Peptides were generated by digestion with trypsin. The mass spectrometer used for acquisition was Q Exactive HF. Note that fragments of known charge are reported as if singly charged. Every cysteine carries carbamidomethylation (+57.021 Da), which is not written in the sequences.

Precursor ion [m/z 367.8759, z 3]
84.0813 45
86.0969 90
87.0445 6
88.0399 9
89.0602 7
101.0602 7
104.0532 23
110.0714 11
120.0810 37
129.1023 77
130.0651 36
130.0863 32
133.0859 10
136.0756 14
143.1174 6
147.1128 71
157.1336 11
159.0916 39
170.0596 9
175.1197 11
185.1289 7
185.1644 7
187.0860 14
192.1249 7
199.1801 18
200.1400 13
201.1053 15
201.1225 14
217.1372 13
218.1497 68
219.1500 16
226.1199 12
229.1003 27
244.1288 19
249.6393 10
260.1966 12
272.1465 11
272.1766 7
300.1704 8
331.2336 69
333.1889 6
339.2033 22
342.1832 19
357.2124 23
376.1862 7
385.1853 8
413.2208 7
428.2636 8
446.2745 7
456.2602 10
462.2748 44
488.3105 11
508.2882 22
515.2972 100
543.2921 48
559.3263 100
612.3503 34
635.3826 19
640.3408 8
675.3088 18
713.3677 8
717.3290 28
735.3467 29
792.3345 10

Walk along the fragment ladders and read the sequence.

Charge 3+ and m/z 367.8759 put the neutral mass of the precursor at 1100.606 Da.

y ladder from the C-terminus, baseline water + proton = 19.018:
y1 147.1128: +128.0950 = K
y2 218.1497: +71.0369 = A
y3 331.2336: +113.0839 = L/I
y4 462.2748: +131.0412 = M
y5 559.3263: +97.0515 = P
How far from the last y ion to MH+? 542.29 = a gap of unknown composition

Series: b; read from: N-terminus; start: a proton (1.007):
b2 244.1288: +243.1215 = a mass that would fit D + K, or R + S
b3 357.2124: +113.0836 = L/I
b4 543.2921: +186.0797 = W
b5 640.3408: +97.0487 = P

Result: <gap 243.1215>LWPMLAK, incomplete where a mass is shown. Leu and Ile weigh the same, so both are written L.

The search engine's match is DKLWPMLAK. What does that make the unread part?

Gap 243.1215 -> DK (243.122)
Its calculated mass is 1100.605 Da, and the precursor gives 1100.606.

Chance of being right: 99%
Peaks accounted for:
84.08  imm. K-NH3
86.10  imm. L/I
88.04  a(1)
104.05  imm. M
129.10  y(1)-H2O
130.09  y(1)-NH3
147.11  y(1)
157.13  internal LA-CO
159.09  imm. W
185.13  internal LA
200.14  y(2)-H2O
201.11  internal PM-CO
201.12  y(2)-NH3
218.15  y(2)
226.12  b(2)-H2O
229.10  internal PM
244.13  b(2)
272.15  b(4)++
272.18  internal LW-CO
300.17  internal LW
331.23  y(3)
339.20  b(3)-H2O
342.18  internal PML
357.21  b(3)
413.22  internal PMLA
428.26  internal KLW
462.27  y(4)
515.30  a(4)
543.29  b(4)
559.33  y(5)
612.35  a(5)
640.34  b(5)